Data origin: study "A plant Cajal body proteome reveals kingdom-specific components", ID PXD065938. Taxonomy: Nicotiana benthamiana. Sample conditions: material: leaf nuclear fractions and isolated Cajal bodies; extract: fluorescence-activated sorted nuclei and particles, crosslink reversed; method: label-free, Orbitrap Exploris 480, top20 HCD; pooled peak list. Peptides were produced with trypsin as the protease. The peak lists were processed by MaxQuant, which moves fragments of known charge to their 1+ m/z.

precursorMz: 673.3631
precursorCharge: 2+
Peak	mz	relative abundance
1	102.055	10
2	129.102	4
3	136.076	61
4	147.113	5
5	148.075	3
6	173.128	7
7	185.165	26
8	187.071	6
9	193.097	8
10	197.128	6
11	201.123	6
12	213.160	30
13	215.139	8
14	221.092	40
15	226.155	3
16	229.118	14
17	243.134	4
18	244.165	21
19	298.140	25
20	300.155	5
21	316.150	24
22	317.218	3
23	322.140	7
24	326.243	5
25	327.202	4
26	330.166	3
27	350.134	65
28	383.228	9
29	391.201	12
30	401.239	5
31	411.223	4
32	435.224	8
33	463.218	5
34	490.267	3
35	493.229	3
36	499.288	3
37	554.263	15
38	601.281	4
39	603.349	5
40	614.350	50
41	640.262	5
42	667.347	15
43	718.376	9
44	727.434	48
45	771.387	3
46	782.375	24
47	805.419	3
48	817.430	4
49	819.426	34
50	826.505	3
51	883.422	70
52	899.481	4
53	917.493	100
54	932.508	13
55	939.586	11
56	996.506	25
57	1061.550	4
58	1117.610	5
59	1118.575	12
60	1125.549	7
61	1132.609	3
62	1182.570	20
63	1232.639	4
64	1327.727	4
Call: IDSIPSTSLDGIK
Assignment confidence: near certain, 99%
Lower-ranked matches: -
Modified residues: none
Monoisotopic mass: 1344.7137 Da
Error: -1.5 ppm
Intensity explained: 26%
Precursor neutral mass: 1344.712 Da
Order not fixed by the main ion series: P5-D10, G11-I12
Peak assignments:
147.113  y1
317.218  y3
917.493  y9
1117.610  y11
1232.639  y12
229.118  b2
316.150  b3
129.102  y1-18
614.350  y6-18
899.481  y9-18
298.140  b3-18
411.223  b4-18
201.123  a2
601.281  int. PSTSLD